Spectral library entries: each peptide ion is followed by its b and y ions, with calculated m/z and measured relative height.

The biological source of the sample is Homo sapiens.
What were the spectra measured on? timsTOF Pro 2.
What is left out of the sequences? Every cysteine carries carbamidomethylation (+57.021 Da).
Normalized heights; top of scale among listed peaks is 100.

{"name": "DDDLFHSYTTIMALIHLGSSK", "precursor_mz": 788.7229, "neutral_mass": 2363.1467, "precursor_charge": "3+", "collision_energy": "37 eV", "x": [231.061,234.145,314.674,321.177,346.088,371.216,378.198,427.758,459.172,463.277,491.282,497.201,528.797,547.725,585.339,598.249,606.241,628.341,635.863,654.791,686.387,720.311,741.425,743.299,755.830,767.919,811.435,812.372,830.332,854.509,868.914,879.964,925.547,937.443,953.498,993.395,993.985,1010.040,1022.496,1056.587,1066.012,1094.443,1109.528,1169.671,1195.490,1270.719,1308.574,1371.766,1439.615,1510.652], "intensity": [9,2,16,12,41,17,33,23,19,19,42,8,31,10,16,23,7,97,4,36,10,19,71,29,39,10,13,15,17,56,8,51,100,9,23,7,13,9,10,60,8,9,5,4,24,4,16,5,7,4], "annotation": ["b2","y2","y6²⁺","y3","b3","y7²⁺","y4","y8²⁺","b4","y9²⁺","y5","b8²⁺","y10²⁺","b9²⁺","y11²⁺","b10²⁺","b5","y6","y12²⁺","b11²⁺","y13²⁺","b12²⁺","y7","b6","b13²⁺","y14²⁺","y15²⁺","b14²⁺","b7","y8","b15²⁺","y16²⁺","y9","b16²⁺","y17²⁺","b8","b17²⁺","y18²⁺","b18²⁺","y10","b19²⁺","b9","b20²⁺","y11","b10","y12","b11","y13","b12","b13"]}

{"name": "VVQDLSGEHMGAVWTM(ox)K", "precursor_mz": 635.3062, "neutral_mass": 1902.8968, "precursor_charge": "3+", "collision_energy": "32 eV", "x": [376.194,442.230,581.275,631.786,675.302,680.344,731.844,789.358,808.402,853.387,902.921,939.443], "intensity": [100,15,59,27,63,35,63,52,47,62,59,60], "annotation": ["y6²⁺","b4","y4","y11²⁺","y12²⁺","y5","y13²⁺","y14²⁺","y7","y15²⁺","y16²⁺","y8"]}

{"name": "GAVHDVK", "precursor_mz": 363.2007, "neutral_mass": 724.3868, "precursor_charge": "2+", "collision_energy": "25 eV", "x": [361.208,365.193,480.220,498.267,579.289,597.336,668.373], "intensity": [33,8,69,100,37,30,41], "annotation": ["y3","b4","b5","y4","b6","y5","y6"]}

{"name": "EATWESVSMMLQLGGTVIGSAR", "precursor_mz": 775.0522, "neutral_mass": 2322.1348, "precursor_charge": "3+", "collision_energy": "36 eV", "x": [333.188,380.719,390.210,488.214,503.294,529.801,602.362,704.289,760.431,803.357,817.453,890.389,930.537,1021.430,1058.595,1152.470,1265.554], "intensity": [10,40,39,17,44,31,53,22,68,16,100,21,17,39,30,8,19], "annotation": ["y3","y8²⁺","y4","b4","y5","y11²⁺","y6","b6","y8","b7","y9","b8","y10","b9","y11","b10","b11"]}

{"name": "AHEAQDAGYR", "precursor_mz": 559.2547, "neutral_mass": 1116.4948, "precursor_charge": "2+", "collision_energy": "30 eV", "x": [209.103,338.146,338.182,395.204,409.183,466.241,537.242,581.268,652.269,709.326,723.306,780.327,780.363,909.406,943.390,1046.465], "intensity": [19,50,10,15,25,38,6,41,19,38,10,11,97,100,6,2], "annotation": ["b2","b3","y2","y3","b4","y4","b5","y5","b6","y6","b7","b8","y7","y8","b9","y9"]}

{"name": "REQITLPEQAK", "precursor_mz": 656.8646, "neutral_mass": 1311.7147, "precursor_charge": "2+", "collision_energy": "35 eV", "x": [218.150,346.208,414.210,475.251,527.294,572.304,628.341,741.425,786.436,838.478,967.521,1027.578,1095.579], "intensity": [8,40,38,9,19,38,37,100,15,16,27,9,26], "annotation": ["y2","y3","b3","y4","b4","y5","b5","b6","y7","b7","b8","y9","b9"]}

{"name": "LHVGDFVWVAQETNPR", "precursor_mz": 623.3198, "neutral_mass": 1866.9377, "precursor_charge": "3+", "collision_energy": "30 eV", "x": [251.150,272.172,350.219,372.685,386.215,408.204,477.745,487.262,522.267,527.279,550.778,616.305,626.827,669.336,744.363,768.404,815.401,877.934,914.469,954.483,1053.552,1100.548,1124.589,1199.617], "intensity": [40,44,51,44,48,32,42,45,18,41,57,100,33,88,84,68,98,54,28,34,9,17,19,10], "annotation": ["b2","y2","b3","y6²⁺","y3","y7²⁺","b8²⁺","y4","b5","b9²⁺","y9²⁺","y5","b11²⁺","b6","y6","b7","y7","y15²⁺","y8","b8","b9","y9","b10","y10"]}